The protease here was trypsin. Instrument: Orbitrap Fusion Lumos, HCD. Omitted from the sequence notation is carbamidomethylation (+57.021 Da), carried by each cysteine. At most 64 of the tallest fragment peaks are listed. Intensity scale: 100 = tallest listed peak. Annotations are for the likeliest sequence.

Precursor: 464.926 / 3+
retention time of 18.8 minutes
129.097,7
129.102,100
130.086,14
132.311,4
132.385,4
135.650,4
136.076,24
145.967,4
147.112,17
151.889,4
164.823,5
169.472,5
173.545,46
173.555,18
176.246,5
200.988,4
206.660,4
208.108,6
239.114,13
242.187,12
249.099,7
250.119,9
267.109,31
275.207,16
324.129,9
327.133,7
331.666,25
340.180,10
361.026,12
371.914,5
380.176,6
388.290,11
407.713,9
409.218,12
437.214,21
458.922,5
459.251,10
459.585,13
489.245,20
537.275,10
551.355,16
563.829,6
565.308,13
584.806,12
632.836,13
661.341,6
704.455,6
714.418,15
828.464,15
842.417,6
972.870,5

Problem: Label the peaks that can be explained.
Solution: y1 (147.112); y2 (275.207); y3 (388.290); y4 (551.355); y5 (714.418); y6 (828.464); y9^2 (563.829); b2 (267.109); b3 (324.129); b4 (437.214); b5 (565.308); b6^2 (340.180); b7 (842.417); y1-H2O (129.102); y1-NH3 (130.086); b2-H2O (249.099); b6-H2O (661.341); b6-NH3^2 (331.666); a2 (239.114); a4 (409.218); prec-H2O^3 (458.922); prec-NH3^3 (459.251); internal LK (242.187); internal YY (327.133); immonium Y (136.076); prec-NH3^3+i (459.585)

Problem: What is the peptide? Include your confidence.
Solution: HEGLKNYYLKK (99%)

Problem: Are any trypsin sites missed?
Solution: Count: 2. Location: after K5 and K10.

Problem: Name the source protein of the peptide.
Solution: Immunoglobulin heavy constant gamma 2B (Ighg2b, P01867), residues 317 to 327 (other genes whose proteins hold it: 3).

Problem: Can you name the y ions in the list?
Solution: y1, y2, y3, y4, y5, y6 and y9.